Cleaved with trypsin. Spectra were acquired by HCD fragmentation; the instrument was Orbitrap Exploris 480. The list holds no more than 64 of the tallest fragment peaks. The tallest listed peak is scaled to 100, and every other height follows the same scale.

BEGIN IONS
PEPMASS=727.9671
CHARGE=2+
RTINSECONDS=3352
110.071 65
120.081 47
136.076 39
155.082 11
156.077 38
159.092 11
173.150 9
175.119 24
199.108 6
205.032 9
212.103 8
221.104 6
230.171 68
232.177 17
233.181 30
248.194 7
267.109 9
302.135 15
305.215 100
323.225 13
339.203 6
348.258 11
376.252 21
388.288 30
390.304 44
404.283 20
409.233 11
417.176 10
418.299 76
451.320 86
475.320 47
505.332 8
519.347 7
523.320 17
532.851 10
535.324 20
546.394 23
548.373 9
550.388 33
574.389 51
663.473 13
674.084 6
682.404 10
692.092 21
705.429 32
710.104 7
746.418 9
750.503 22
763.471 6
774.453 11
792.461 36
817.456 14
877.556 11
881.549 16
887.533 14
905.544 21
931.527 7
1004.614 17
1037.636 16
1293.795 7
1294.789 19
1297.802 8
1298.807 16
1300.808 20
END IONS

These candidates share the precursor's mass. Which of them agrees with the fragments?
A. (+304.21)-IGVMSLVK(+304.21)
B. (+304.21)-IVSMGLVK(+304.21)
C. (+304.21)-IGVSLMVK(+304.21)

Final answer: A, (+304.21)-IGVMSLVK(+304.21).

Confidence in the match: secure, 99%
Matched peaks:
305.215 → intact tag
390.304 → a1
418.299 → b1
451.320 → y1
475.320 → b2
546.394 → a3
550.388 → y2
574.389 → b3
663.473 → y3
705.429 → b4
750.503 → y4
774.453 → b5-H2O
792.461 → b5
877.556 → a6
881.549 → y5
887.533 → b6-H2O
905.544 → b6
1004.614 → b7
1037.636 → y7